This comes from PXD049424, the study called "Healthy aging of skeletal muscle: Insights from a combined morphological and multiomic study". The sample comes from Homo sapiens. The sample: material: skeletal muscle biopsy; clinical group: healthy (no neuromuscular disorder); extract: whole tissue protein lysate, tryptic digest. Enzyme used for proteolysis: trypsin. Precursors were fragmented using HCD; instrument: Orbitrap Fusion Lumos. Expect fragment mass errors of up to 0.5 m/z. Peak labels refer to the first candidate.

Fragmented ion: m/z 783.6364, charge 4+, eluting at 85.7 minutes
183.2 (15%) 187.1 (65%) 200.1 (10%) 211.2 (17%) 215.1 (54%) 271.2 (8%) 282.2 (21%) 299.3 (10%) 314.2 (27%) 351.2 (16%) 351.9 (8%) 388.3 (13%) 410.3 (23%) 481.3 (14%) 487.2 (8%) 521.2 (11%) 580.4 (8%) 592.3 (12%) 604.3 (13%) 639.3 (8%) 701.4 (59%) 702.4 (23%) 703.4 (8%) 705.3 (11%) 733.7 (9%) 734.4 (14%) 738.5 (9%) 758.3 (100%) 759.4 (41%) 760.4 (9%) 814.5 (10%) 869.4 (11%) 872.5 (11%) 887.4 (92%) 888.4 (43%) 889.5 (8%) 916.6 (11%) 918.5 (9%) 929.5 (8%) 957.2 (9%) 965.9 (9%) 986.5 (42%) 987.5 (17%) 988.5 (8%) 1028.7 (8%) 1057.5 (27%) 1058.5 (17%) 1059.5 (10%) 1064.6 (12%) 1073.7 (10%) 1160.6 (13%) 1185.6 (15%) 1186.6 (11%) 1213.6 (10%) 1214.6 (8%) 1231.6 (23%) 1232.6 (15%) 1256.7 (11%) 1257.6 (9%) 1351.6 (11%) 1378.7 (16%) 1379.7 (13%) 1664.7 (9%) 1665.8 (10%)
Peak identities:
y3 388.3
y5 604.3
y6 701.4
y6^2 351.2
y7 758.3
y8 887.4
y9 986.5
y10 1057.5
y11 1186.6
y12 1257.6
y14^2 734.4
b2 215.1
b3 314.2
b10 1160.6
b11 1231.6
b12 1378.7
b15 1664.7
b20^2 1073.7
y8-H2O 869.4
b11-H2O 1213.6
b16-H2O^2 872.5
b20-H2O^2 1064.6
a2 187.1
y6 13C 702.4
y7 13C 759.4
y8 13C 888.4
y9 13C 987.5
y10 13C 1058.5
b11 13C 1232.6
b12 13C 1379.7
b15 13C 1665.8
Interpretation: DVVFNYLHATAFQGTPLAQ[+0.9840]AVEGPSENVR (uncertain, 45%); else DVVFNYLHATAFQ[+0.9840]GTPLAQAVEGPSENVR (outside chance, 20%); else DVVFNYLHATAFQGTPLAQAVEGPSENVR isolated at M+1 (outside chance, 15%); else something else (outside chance, 20%)